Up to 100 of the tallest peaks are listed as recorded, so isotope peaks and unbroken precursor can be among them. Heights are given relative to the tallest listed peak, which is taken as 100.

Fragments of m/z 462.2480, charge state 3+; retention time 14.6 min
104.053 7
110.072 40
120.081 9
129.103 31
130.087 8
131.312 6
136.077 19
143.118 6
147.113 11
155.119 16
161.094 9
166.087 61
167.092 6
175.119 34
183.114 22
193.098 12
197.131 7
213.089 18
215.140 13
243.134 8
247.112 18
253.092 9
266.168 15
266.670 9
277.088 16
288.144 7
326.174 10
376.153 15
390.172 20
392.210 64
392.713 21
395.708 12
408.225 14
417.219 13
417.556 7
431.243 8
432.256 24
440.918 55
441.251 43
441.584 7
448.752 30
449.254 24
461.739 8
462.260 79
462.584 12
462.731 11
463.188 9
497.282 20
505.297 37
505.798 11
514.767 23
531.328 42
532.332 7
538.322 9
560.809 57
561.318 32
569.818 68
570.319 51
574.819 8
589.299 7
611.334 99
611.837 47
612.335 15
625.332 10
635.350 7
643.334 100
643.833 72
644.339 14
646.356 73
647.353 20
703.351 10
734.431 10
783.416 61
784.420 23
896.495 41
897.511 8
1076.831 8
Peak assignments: 175.119 = y1 +R | 432.256 = y3 +KE | 531.328 = y4 +V | 266.168 = y4(2+) | 646.356 = y5 +D | 783.416 = y6 +H | 392.210 = y6(2+) | 896.495 = y7 +L | 448.752 = y7(2+) | 505.297 = y8(2+) +L | 569.818 = y9(2+) +E | 643.334 = y10(2+) +M(ox) | 247.112 = b2 +VM(ox) | 376.153 = b3 +E | 560.809 = y9-H2O(2+) | 611.334 = y10-CH4SO(2+) | 183.114 = b2-CH4SO | 538.322 = b5-CH4SO | 440.918 = prec-CH4SO(3+) | 215.140 = internal EL-CO | 243.134 = internal EL | 253.092 = internal HD | 277.088 = internal M(ox)E | 390.172 = internal M(ox)EL | 104.053 = imm(M) | 110.072 = imm(H) | 266.670 = y4(2+) 13C | 392.713 = y6(2+) 13C | 441.251 = prec-CH4SO(3+) 13C | 441.584 = prec-CH4SO(3+) 13C2 | 449.254 = y7(2+) 13C | 505.798 = y8(2+) 13C | 532.332 = y4 13C | 570.319 = y9(2+) 13C | 611.837 = y10-CH4SO(2+) 13C | 612.335 = y10-CH4SO(2+) 13C2 | 643.833 = y10(2+) 13C | 644.339 = y10(2+) 13C2 | 784.420 = y6 13C
Call: VM(ox)ELLHDVKER 0.99
Calculated mass: 1383.7180 Da
Error: +3.0 ppm
Intensity explained: 70%
Bonds covered: 9 of 10
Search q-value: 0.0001
Protein: Ribosome-binding factor A (rbfA, A0A1M6B4Y1)
Position in protein: 103-113
Stretches of unproven order: K9-E10

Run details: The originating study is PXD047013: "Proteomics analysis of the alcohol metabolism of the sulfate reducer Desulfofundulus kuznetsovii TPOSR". Sample source (organism): Desulfofundulus sp. TPOSR. Conditions of this sample: strain: TPOSR (DSM 110707); genome: GCF_011393055.1; material: cells; treatment: lactate (20 mM) as electron donor; time: mid-exponential phase. For digestion, trypsin was used. The measurements used Orbitrap Exploris 480 as the mass spectrometer and HCD for fragmentation.